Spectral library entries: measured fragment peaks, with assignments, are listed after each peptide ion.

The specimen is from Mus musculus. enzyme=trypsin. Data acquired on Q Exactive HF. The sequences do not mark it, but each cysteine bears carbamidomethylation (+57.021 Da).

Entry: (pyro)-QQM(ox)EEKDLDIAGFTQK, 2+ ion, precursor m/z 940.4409
1364.695: 7 [y12]
1235.656: 9 [y11]
1165.521: 6
1145.541: 6
1132.536: 5
1116.446: 10 [b9]
1107.559: 24 [y10]
992.532: 7 [y9]
982.488: 6
965.107: 6
931.432: 10 [parent-H2O++]
908.442: 100 [parent-CH4SO++]
908.358: 6
899.436: 6
879.451: 10 [y8]
853.443: 8
764.425: 19 [y7]
751.393: 8
651.344: 25 [y6]
626.335: 5
583.296: 16
580.308: 21 [y5]
516.173: 7 [b4]
387.132: 19 [b3]
376.219: 30 [y3]
356.170: 6
290.548: 5
285.133: 15
276.155: 6
275.171: 6 [y2]
258.144: 19 [y2-NH3]
257.160: 8 [y2-H2O]
240.097: 6 [b2]
230.113: 7 [int. TQ]
214.650: 5
214.641: 6
214.628: 24
156.345: 5
147.112: 20 [y1]
130.086: 5 [y1-NH3]
129.102: 20 [y1-H2O]
122.969: 5
120.081: 9 [immonium F]
110.071: 17
Estimated probability: 99%

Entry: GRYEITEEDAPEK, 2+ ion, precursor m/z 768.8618
1408.625: 2
1391.619: 14 [b12 isotope]
1390.610: 13 [b12]
1362.615: 4 [a12]
1323.590: 5 [y11]
1164.516: 62 [b10]
1136.526: 8 [a10]
1093.479: 100 [b9]
1073.466: 6
1062.986: 5
1062.486: 2
1031.484: 6 [y9]
1021.498: 5
1002.525: 4
985.947: 4
978.454: 9 [b8]
918.403: 7 [y8]
889.437: 7
849.409: 13 [b7]
817.356: 2 [y7]
795.467: 5
761.341: 5
759.856: 12 [parent-H2O++]
751.342: 5
737.450: 5
720.367: 5 [b6]
713.769: 4
688.315: 5 [y6]
664.982: 2
633.191: 2
619.320: 10 [b5]
612.651: 6
588.505: 2
569.303: 4
559.272: 7 [y5]
547.243: 2 [b9++]
535.202: 2
506.236: 6 [b4]
462.269: 2
444.280: 2
444.245: 59 [y4]
426.234: 4 [y4-H2O]
379.162: 4
373.208: 92 [y3]
355.197: 8 [y3-H2O]
337.187: 4
298.140: 2 [int. APE]
280.096: 7
277.118: 5
276.155: 11 [y2]
259.092: 2 [int. EE]
258.145: 7 [y2-H2O]
227.102: 27 [int. PE]
214.129: 7 [b2]
213.894: 2
213.882: 7
199.108: 10 [int. PE-CO]
197.103: 6 [b2-NH3]
175.119: 4
147.113: 34 [y1]
136.076: 14 [immonium Y]
130.086: 17 [y1-NH3]
129.102: 18 [y1-H2O]
127.086: 6
Estimated probability: 99%

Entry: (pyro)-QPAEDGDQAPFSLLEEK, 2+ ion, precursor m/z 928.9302
1449.689: 6 [y13 isotope]
1448.685: 6 [y13]
1333.657: 15 [y12]
1276.639: 4 [y11]
1161.611: 11 [y10]
1144.580: 12 [y10-NH3]
1141.505: 11
1091.461: 5
1033.557: 38 [y9]
962.517: 100 [y8]
944.501: 5 [y8-H2O]
918.865: 5
918.535: 6
914.190: 5
895.341: 38 [b9]
877.326: 11 [b9-H2O]
824.304: 5 [b8]
806.286: 4
758.356: 4
718.396: 11 [y6]
696.246: 14 [b7]
695.259: 4
687.371: 10 [int. PFSLLE]
678.237: 12 [b7-H2O]
657.313: 19
643.255: 5
631.366: 5 [y5]
616.220: 4
598.208: 5
581.219: 4 [b6]
572.218: 10
524.198: 17 [b5]
518.281: 32 [y4]
506.187: 4 [b5-H2O]
501.180: 6
470.151: 4
409.171: 14 [b4]
405.197: 19 [y3]
399.112: 6
388.098: 5
387.187: 14 [y3-H2O]
381.176: 6 [a4]
355.123: 4
329.160: 5
316.113: 23 [int. AED]
298.103: 13 [int. AED-H2O]
280.129: 4 [b3]
276.155: 13 [y2]
258.145: 12 [y2-H2O]
252.134: 23 [a3]
209.092: 14 [b2]
201.087: 49 [int. AE]
199.181: 4
183.149: 5
181.097: 10 [a2]
175.119: 5
173.129: 5
173.092: 5 [int. AE-CO]
147.113: 15 [y1]
136.076: 14
130.086: 6 [y1-NH3]
129.102: 14 [y1-H2O]
120.081: 15 [immonium F]
101.071: 4 [immonium Q]
Estimated probability: 99%